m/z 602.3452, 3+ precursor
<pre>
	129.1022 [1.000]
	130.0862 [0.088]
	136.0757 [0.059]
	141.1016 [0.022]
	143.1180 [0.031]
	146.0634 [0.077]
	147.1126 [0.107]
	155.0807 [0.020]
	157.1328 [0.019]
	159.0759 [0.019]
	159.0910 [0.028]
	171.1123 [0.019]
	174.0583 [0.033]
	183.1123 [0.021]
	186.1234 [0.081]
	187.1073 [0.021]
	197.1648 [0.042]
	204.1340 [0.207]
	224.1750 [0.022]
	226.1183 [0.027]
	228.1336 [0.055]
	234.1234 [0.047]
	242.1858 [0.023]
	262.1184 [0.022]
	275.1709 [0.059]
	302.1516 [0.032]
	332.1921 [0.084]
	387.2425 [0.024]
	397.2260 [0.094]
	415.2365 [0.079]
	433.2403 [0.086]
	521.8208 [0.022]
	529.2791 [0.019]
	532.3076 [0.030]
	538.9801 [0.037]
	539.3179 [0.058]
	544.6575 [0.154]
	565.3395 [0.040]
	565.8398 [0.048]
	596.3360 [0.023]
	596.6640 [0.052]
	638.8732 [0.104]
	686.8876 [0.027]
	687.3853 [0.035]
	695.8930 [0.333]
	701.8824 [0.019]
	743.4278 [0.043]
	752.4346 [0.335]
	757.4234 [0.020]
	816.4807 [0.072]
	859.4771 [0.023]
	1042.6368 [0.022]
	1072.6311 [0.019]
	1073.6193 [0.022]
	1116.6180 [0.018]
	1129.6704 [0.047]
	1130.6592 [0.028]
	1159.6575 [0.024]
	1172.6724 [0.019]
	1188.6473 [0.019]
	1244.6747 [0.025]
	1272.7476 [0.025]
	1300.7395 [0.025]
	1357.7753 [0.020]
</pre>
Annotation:
- y1, 147.1126
- y2, 204.1340
- y3, 275.1709
- y4, 332.1921
- y5, 433.2403
- y6, 532.3076
- y11, 1042.6368
- y11++, 521.8208
- y12, 1129.6704
- y12++, 565.3395
- y13++, 638.8732
- y14++, 695.8930
- y15++, 752.4346
- y16++, 816.4807
- y16+++, 544.6575
- b1, 174.0583
- b2, 302.1516
- b3, 415.2365
- b4, 529.2791
- b12++, 686.8876
- y1-H2O, 129.1022
- y1-NH3, 130.0862
- y2-H2O, 186.1234
- y2-NH3, 187.1073
- y14-NH3++, 687.3853
- y15-H2O++, 743.4278
- b3-H2O, 397.2260
- a1, 146.0634
- a3, 387.2425
- parent-H2O+++, 596.3360
- parent-NH3+++, 596.6640
- internal-GL-CO, 143.1180
- internal-TG, 159.0759
- internal-GL, 171.1123
- internal-LN, 228.1336
- internal-NF-CO, 234.1234
- internal-KL, 242.1858
- internal-NF, 262.1184
- y12++ 13C, 565.8398
Ranking: {"[Acetyl]-MKLNFSGLRALVTGAGK": "good"}
PTMs: acetylation on the N-terminus
Chemical formula: C80H137N23O22S
Theoretical neutral mass: 1804.0029 Da
Intensity explained: 85%
Bonds covered: 12 of 16
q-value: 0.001
Order taken from the database: G7-L11

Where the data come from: Recorded for this sample: genotype: wild type; material: lung. Protease used: trypsin. The peptide ions were fragmented by HCD.